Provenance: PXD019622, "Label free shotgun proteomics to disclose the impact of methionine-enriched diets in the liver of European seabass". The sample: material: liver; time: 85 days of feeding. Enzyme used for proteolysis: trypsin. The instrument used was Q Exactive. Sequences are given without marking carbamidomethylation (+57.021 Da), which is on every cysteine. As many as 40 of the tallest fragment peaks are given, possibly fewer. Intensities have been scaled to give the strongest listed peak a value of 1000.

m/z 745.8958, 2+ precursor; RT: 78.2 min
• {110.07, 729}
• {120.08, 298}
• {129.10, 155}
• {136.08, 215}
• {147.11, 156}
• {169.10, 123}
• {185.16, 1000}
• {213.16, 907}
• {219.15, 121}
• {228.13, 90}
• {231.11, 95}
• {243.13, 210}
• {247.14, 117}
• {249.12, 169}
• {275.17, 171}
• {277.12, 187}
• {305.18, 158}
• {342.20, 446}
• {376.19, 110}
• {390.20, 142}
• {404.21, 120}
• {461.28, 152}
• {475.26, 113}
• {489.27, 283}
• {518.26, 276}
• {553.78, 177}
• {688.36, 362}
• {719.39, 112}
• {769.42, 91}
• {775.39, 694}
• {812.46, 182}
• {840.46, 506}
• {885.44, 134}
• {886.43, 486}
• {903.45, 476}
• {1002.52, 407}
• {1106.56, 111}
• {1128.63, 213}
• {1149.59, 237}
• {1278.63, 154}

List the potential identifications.
VLEFVQSGINEGAK - confident, 99%

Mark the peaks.
y(1) = 147.11 | y(3) = 275.17 | y(4) = 404.21 | y(5) = 518.26 | y(7) = 688.36 | y(8) = 775.39 | y(9) = 903.45 | y(10) = 1002.52 | y(11) = 1149.59 | y(12) = 1278.63 | b(2) = 213.16 | b(3) = 342.20 | b(4) = 489.27 | y(1)-H2O = 129.10 | y(9)-H2O = 885.44 | y(9)-NH3 = 886.43 | a(2) = 185.16 | a(4) = 461.28 | int. FV-CO = 219.15 | int. VQ = 228.13 | int. LE = 243.13 | int. FV = 247.14 | int. EF-CO = 249.12 | int. EF = 277.12 | int. EFV = 376.19 | int. LEF = 390.20 | immonium F = 120.08
Another precursor seems to contribute: RLEAELGAHEPAIQSVLDTGK (3+, m/z 745.40): y(3) = 305.18 | y(7) = 719.39 | b(7) = 769.42 | b(8) = 840.46 | b(10) = 1106.56 | y(11) = 1128.63